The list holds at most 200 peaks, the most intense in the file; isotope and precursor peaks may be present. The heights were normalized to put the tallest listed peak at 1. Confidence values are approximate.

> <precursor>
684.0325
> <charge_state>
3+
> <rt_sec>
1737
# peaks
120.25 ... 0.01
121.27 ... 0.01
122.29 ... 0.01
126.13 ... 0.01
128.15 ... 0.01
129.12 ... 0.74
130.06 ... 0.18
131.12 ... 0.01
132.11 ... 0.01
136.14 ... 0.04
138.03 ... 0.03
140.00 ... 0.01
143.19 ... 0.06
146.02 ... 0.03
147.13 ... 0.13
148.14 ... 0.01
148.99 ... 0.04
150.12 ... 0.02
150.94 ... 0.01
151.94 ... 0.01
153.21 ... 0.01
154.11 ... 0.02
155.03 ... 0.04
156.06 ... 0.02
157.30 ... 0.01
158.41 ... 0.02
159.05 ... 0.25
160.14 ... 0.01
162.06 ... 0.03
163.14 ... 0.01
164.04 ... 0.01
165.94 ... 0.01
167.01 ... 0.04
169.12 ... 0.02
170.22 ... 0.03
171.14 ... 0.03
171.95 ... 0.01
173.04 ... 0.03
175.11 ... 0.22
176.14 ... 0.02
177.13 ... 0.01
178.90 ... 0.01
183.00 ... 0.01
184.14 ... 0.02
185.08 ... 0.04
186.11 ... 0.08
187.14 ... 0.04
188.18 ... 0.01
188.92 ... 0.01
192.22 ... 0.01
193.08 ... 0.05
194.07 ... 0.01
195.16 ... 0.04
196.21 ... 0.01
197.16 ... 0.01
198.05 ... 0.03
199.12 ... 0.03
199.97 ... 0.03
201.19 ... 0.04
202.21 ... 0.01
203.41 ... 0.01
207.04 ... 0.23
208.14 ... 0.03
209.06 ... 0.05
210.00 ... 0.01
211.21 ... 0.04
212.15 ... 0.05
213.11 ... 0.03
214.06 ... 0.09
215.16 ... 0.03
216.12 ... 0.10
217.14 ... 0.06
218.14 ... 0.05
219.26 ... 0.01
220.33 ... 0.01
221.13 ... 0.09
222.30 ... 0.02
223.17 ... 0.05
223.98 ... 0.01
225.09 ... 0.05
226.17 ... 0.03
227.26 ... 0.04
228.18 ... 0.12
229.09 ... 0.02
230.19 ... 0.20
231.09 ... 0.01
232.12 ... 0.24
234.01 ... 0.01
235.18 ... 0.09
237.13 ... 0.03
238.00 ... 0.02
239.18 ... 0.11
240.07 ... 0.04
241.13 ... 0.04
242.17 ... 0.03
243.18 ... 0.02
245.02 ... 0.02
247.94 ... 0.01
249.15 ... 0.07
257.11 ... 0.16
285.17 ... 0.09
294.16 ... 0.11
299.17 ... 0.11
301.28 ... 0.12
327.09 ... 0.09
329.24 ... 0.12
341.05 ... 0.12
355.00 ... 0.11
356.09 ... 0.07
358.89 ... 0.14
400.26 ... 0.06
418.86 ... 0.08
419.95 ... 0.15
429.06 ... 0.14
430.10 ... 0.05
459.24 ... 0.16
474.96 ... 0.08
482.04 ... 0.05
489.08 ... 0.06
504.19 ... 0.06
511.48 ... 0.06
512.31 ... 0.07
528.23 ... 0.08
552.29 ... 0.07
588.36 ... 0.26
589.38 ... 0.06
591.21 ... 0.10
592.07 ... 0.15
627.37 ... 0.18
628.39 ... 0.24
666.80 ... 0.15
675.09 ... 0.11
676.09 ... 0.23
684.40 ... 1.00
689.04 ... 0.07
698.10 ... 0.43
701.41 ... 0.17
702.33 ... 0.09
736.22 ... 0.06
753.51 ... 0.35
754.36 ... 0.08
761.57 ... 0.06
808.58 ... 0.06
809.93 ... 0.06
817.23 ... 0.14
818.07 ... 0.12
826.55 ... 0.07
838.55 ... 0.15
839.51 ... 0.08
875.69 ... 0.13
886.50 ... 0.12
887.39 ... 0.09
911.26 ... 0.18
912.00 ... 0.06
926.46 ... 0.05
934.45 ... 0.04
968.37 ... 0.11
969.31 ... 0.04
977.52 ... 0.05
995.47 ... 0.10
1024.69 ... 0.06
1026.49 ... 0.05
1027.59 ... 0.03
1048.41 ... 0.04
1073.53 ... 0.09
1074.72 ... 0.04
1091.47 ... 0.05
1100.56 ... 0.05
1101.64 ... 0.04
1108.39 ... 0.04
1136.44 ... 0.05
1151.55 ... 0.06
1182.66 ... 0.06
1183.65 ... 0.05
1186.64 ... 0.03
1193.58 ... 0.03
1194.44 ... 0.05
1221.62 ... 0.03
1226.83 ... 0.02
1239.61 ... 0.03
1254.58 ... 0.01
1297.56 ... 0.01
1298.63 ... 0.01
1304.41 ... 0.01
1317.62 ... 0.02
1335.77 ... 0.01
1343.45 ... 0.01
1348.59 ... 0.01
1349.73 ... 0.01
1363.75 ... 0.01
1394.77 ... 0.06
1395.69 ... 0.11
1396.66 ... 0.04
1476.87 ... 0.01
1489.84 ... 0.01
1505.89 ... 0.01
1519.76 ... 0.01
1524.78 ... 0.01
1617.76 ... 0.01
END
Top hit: TKAVQQPDGTWHIEGVKR (confidence 0.99)
Mods: none; Calculated monoisotopic mass: 2049.0756 Da; Backbone bonds with an ion: 13 of 17; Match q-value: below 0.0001; Protein match: Broad-specificity linear acyl-CoA dehydrogenase FadE5 (fadE5, Q3L887); Protein positions: 178-195; Protein's organism: Mycolicibacterium smegmatis
Peak identities: 159.05 (W immonium) | 175.11 (y1+) | 212.15 (b2-H2O+) | 230.19 (b2+) | 285.17 (y2-H2O+) | 301.28 (b3+) | 400.26 (b4+) | 419.95 (y7++) | 459.24 (y4+) | 528.23 (b5+) | 588.36 (y5+) | 589.38 (y5+ 13C) | 592.07 (y10++) | 628.39 (a6+) | 666.80 (b12-NH3++ or b12-H2O++) | 689.04 (y12-H2O++) | 698.10 (y12++) | 701.41 (y6+) | 702.33 (y6+ 13C) | 753.51 (b7+) | 754.36 (b7+ 13C) | 838.55 (y7+) | 839.51 (y7+ 13C) | 875.69 (y15++) | 911.26 (y16++) | 1024.69 (y8+) | 1026.49 (b10+) | 1027.59 (b10+ 13C) | 1182.66 (y10+) | 1183.65 (y10+ 13C) | 1394.77 (y12+)

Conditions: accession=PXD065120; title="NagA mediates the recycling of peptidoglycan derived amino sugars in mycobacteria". Sample from Mycolicibacterium smegmatis. The sample: material: whole cells; medium: Middlebrook 7H9; time: mid-exponential phase (OD600 0.8); genotype: wild type. The proteins underwent trypsin digestion. These spectra were measured on Orbitrap Fusion. Fragment m/z values are accurate only to about 0.5.